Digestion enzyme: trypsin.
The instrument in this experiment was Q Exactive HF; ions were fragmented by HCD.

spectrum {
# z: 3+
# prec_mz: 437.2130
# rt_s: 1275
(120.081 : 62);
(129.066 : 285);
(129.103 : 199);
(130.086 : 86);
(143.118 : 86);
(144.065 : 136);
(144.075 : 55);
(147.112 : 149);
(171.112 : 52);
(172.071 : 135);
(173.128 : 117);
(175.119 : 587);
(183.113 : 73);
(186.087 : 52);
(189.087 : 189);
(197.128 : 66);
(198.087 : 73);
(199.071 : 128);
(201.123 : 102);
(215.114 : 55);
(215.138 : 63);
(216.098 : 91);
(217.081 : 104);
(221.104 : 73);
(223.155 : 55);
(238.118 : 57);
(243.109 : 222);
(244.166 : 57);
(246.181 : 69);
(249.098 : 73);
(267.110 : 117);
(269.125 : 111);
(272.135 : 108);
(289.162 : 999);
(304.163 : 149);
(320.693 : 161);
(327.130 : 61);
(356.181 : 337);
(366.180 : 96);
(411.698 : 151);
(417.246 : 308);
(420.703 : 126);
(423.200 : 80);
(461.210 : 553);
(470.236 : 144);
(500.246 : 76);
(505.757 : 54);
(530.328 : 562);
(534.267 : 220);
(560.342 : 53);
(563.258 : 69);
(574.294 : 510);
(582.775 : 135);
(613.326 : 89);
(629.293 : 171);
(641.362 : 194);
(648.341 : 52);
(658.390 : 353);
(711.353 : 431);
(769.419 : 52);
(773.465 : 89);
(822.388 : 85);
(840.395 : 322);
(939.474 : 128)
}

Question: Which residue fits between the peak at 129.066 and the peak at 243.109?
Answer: Difference 114.043, in line with asparagine (N) (residue mass 114.043).

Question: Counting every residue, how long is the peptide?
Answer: Residues: 13.

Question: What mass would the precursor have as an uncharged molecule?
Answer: M = (m/z − 1.00728) × 3 = 1308.617 Da.

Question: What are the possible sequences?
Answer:
* GANGAVEHLGDNR (secure, 99%)

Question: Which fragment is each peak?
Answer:
y1 175.119
y2 289.162
y4 461.210
y5 574.294
y6 711.353
y6++ 356.181
y7 840.395
y7++ 420.703
y8 939.474
y9++ 505.757
y10++ 534.267
b2 129.066
b3 243.109
b6 470.236
y2-NH3 272.135
y7-H2O 822.388
y7-H2O++ 411.698
y11-NH3++ 582.775
a3 215.114
int. AV-CO 143.118
int. AV 171.112
int. NG 172.071
int. AN 186.087
int. EH-H2O 249.098
int. EH 267.110
int. VEH 366.180
int. HLGD 423.200

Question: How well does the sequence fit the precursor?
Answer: We calculate m/z 437.2130, so the error is +0.1 ppm.

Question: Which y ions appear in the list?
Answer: y1, y2, y4, y5, y6, y7, y8, y9 and y10.